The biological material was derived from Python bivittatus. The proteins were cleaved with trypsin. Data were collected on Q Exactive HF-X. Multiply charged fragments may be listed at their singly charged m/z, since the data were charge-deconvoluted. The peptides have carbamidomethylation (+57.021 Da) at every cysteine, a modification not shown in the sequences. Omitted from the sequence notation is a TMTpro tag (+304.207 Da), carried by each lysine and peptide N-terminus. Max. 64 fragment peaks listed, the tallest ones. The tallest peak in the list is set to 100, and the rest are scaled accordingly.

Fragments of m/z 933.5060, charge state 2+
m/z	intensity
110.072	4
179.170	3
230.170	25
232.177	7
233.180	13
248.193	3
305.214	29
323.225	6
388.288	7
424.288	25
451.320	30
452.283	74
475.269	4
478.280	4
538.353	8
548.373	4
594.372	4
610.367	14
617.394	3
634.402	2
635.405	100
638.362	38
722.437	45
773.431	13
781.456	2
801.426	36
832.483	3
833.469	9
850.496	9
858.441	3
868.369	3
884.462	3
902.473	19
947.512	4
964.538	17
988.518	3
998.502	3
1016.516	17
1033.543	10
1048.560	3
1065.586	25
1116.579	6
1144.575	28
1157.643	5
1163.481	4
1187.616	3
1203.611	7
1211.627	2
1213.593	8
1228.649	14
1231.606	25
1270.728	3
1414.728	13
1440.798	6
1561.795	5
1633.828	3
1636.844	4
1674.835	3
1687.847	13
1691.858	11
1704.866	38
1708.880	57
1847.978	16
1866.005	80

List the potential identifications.
FWYTNQSPSK
Est. probability: 0.99
Other candidates: none

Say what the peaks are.
- intact tag, 305.214
- a1, 424.288
- y1, 451.320
- b1, 452.283
- y2, 538.353
- a2, 610.367
- y3-H2O, 617.394
- y3, 635.405
- b2, 638.362
- y4, 722.437
- a3, 773.431
- b3, 801.426
- y5-H2O, 832.483
- y5-NH3, 833.469
- y5, 850.496
- b4-H2O, 884.462
- b4, 902.473
- y6-NH3, 947.512
- y6, 964.538
- a5, 988.518
- b5-H2O, 998.502
- b5, 1016.516
- y7-NH3, 1048.560
- y7, 1065.586
- a6, 1116.579
- b6, 1144.575
- a7, 1203.611
- y8-NH3, 1211.627
- b7-H2O, 1213.593
- y8, 1228.649
- b7, 1231.606
- y9, 1414.728
- precursor, 1866.005

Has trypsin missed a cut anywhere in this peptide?
There are none.

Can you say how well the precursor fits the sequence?
Against the calculated m/z of 933.5057, the error is +0.3 ppm.

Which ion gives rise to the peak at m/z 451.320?
The signal at m/z 451.320 corresponds to y1, namely the last residue (K), charge 1+.